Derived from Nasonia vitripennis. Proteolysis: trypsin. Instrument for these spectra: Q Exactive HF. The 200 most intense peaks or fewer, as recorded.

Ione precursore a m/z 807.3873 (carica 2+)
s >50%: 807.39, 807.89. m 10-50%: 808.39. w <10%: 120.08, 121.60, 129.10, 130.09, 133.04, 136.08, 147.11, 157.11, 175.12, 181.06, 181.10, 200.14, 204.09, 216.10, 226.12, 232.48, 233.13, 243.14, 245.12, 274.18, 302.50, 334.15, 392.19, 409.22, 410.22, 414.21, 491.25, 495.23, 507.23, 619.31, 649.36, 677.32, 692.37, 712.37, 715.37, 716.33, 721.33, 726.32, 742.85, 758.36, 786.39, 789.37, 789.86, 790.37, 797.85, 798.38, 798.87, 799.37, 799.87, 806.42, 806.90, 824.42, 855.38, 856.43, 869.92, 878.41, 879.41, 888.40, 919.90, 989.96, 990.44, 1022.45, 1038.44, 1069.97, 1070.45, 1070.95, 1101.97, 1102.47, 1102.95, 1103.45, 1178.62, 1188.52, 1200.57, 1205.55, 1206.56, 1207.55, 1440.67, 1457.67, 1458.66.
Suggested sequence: RQEAINSGAYDFSR (prob. 0.90)
Modified residues: none
Elemental formula: C68H104N22O24
Mass error: +0.4 ppm
Intensity explained: 86%
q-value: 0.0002
Taxon: Nasonia vitripennis
Fragment ions:
  120.08 imm. F
  136.08 imm. Y
  157.11 y1-18
  175.12 y1
  245.12 y2-17
  392.19 y3-17
  409.22 y3
  410.22 y3 isotope
  414.21 b3
  712.37 b6
  798.38 precursor-18(2+)
  798.87 precursor-17(2+)
  799.37 precursor-17(2+) isotope
  799.87 precursor-17(2+) 2nd isotope
  807.39 precursor(2+)
  807.89 precursor(2+) isotope
  808.39 precursor(2+) 2nd isotope
  856.43 b8
  1188.52 b11-17
  1200.57 y11
  1205.55 b11
  1206.56 b11 isotope
  1207.55 b11 2nd isotope
  1457.67 y13
  1458.66 y13 isotope
Probably co-isolated: SQC[Carbamidomethyl]GFEGRDPM[Oxidation]VC[Carbamidomethyl]C[Carbamidomethyl]VQGSATR, 3+, precursor 806.68. Ions: b2 216.10, y5 491.25, y6 619.31, y8 878.41, y9 1038.44